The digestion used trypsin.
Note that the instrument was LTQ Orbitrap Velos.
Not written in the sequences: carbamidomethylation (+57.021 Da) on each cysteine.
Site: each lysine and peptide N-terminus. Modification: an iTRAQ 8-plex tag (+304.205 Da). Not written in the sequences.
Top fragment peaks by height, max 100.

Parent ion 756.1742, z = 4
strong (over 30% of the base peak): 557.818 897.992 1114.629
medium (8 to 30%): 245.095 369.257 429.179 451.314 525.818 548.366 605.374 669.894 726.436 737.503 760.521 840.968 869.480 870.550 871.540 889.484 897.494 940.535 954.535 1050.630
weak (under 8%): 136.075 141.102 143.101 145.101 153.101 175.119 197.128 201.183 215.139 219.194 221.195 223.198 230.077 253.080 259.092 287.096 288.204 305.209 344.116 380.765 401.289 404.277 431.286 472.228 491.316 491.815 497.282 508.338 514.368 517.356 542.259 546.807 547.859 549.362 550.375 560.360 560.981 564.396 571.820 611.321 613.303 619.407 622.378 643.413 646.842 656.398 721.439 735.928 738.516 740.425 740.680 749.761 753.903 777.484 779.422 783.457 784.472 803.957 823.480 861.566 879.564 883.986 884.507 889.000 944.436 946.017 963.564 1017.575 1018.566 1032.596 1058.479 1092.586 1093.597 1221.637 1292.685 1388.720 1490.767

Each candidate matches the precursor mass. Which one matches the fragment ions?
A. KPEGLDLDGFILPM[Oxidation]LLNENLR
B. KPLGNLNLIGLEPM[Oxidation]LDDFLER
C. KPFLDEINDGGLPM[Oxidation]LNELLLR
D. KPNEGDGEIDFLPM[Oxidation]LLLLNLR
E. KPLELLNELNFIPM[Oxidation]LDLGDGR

Choose C, KPFLDEINDGGLPM[Oxidation]LNELLLR. Matching the b and y ions to the spectrum gives 5 for A, 3 for B, 21 for C, 4 for D and 3 for E.

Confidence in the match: very strong
What each peak is:
| m/z | ion |
|---|---|
| 175.119 | y1 |
| 288.204 | y2 |
| 401.289 | y3 |
| 514.368 | y4 |
| 643.413 | y5 |
| 870.550 | y7 |
| 1017.575 | y8 |
| 1114.629 | y9 |
| 557.818 | y9^2+ |
| 737.503 | b1 |
| 369.257 | b1^2+ |
| 491.316 | b3^2+ |
| 547.859 | b4^2+ |
| 605.374 | b5^2+ |
| 669.894 | b6^2+ |
| 726.436 | b7^2+ |
| 783.457 | b8^2+ |
| 840.968 | b9^2+ |
| 869.480 | b10^2+ |
| 897.992 | b11^2+ |
| 954.535 | b12^2+ |
| 740.425 | y6-NH3 |
| 1050.630 | y9-CH4SO |
| 525.818 | y9-CH4SO^2+ |
| 889.000 | b11-H2O^2+ |
| 889.484 | b11-NH3^2+ |
| 946.017 | b12-NH3^2+ |
| 230.077 | int(ND) |
| 245.095 | int(PM[Oxidation]) |
| 287.096 | int(NDG) |
| 344.116 | int(NDGG) |
| 305.209 | intact tag |
| 491.815 | b3^2+ iso1 |